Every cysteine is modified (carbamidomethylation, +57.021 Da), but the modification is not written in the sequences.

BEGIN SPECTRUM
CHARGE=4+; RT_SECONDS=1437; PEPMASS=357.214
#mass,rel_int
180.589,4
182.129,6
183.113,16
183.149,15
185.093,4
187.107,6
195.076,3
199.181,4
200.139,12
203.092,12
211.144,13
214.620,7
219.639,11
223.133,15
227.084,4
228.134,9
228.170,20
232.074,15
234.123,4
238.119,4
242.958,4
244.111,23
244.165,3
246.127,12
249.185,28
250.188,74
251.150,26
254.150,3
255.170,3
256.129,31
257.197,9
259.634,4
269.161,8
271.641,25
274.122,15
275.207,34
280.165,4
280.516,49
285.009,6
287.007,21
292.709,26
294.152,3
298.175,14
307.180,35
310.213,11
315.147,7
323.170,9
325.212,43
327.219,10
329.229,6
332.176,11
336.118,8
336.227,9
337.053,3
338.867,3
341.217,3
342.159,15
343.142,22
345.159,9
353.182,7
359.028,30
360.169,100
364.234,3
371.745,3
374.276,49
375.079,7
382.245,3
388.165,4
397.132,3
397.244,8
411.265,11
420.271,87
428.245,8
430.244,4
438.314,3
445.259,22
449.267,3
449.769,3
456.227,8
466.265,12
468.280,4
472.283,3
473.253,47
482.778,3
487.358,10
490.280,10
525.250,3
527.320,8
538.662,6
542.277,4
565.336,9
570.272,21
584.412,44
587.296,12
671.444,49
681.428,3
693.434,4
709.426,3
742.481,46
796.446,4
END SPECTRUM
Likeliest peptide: KACLNPASPIVKK
Posterior probability: 0.99
PTMs: only the fixed ones; Monoisotopic mass: 1424.8174 Da; Protein match: Growth-regulated alpha protein (CXCL1, P09341); Species: Homo sapiens; Measured neutral mass: 1424.827 Da
Fragment ions: 180.589 = b_3^2, 182.129 = b_2-H2O, 183.113 = b_2-NH3, 183.149 = internal-PI-CO, 185.093 = internal-SP, 200.139 = b_2, 211.144 = internal-PI, 228.134 = internal-LN, 228.170 = internal-VK, 232.074 = internal-AC, 238.119 = internal-PAS-H2O, 246.127 = internal-CL-CO, 256.129 = internal-PAS, 257.197 = y_2-H2O, 274.122 = internal-CL, 275.207 = y_2, 280.165 = internal-SPI-H2O, 280.516 = y_8^3, 292.709 = y_5^2, 294.152 = b_5^2, 298.175 = internal-SPI, 310.213 = internal-PIV, 327.219 = y_6-H2O^2, 332.176 = a_3, 336.227 = y_6^2, 342.159 = b_3-H2O, 343.142 = b_3-NH3, 345.159 = internal-ACL, 353.182 = internal-PASP, 360.169 = b_3, 371.745 = y_7^2, 374.276 = y_3, 388.165 = internal-CLN, 397.244 = internal-SPIV, 411.265 = y_8-H2O^2, 420.271 = y_8^2, 445.259 = a_4, 456.227 = b_4-NH3, 466.265 = internal-PASPI, 473.253 = b_4, 487.358 = y_4, 565.336 = internal-PASPIV, 570.272 = b_5-NH3, 584.412 = y_5, 587.296 = b_5, 671.444 = y_6, 742.481 = y_7

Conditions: The sample derives from Homo sapiens. Sample details: material: exosomes (extracellular vesicles) from AML blasts; clinical group: acute myeloid leukemia; method: LC-MS/MS, Q Exactive. Proteolysis: trypsin. Tandem mass spectra were obtained by HCD.